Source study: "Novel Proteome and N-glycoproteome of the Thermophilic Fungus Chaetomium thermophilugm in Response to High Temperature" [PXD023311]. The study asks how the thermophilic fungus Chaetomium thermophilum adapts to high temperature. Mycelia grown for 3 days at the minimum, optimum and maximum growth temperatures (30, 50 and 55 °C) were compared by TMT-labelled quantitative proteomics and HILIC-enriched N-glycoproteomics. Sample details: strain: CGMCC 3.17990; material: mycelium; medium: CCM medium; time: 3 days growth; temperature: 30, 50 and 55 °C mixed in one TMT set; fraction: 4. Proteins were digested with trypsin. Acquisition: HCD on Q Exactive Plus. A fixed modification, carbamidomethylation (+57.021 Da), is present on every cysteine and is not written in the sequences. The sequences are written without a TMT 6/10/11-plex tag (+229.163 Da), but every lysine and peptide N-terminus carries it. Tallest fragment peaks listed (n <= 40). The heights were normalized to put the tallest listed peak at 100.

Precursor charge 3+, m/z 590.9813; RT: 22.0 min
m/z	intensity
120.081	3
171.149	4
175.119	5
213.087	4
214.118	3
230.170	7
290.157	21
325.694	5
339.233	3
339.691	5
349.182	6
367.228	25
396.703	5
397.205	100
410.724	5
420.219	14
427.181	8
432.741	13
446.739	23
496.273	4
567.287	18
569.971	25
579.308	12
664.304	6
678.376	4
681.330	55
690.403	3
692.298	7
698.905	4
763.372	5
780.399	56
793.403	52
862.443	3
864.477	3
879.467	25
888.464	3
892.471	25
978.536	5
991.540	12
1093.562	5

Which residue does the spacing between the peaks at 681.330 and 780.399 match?
A difference of 99.069 is observed; it matches valine (V), residue mass 99.068.

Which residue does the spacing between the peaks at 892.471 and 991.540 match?
Delta = 99.069; match: valine (V) (residue mass 99.068).

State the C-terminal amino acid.
The residue is arginine (R).

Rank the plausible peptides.
1. HPDVDVVVNFASSR | 0.99

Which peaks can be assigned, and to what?
175.119 = y1 | 349.182 = y3 | 420.219 = y4 | 567.287 = y5 | 681.330 = y6 | 780.399 = y7 | 879.467 = y8 | 978.536 = y9 | 1093.562 = y10 | 367.228 = b1 | 579.308 = b3 | 290.157 = b3++ | 678.376 = b4 | 339.691 = b4++ | 793.403 = b5 | 397.205 = b5++ | 892.471 = b6 | 446.739 = b6++ | 991.540 = b7 | 496.273 = b7++ | 664.304 = y6-NH3 | 763.372 = y7-NH3 | 862.443 = y8-NH3 | 339.233 = a1 | 864.477 = a6 | 213.087 = int. PD | 214.118 = int. VN | 427.181 = int. PDVD | 120.081 = imm. F | 230.170 = tag ion

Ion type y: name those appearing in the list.
y1, y3, y4, y5, y6, y7, y8, y9 and y10.

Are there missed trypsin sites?
None present.

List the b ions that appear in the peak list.
b1, b3, b4, b5, b6 and b7.

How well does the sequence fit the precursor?
A theoretical m/z of 590.9827 puts the error at -2.4 ppm.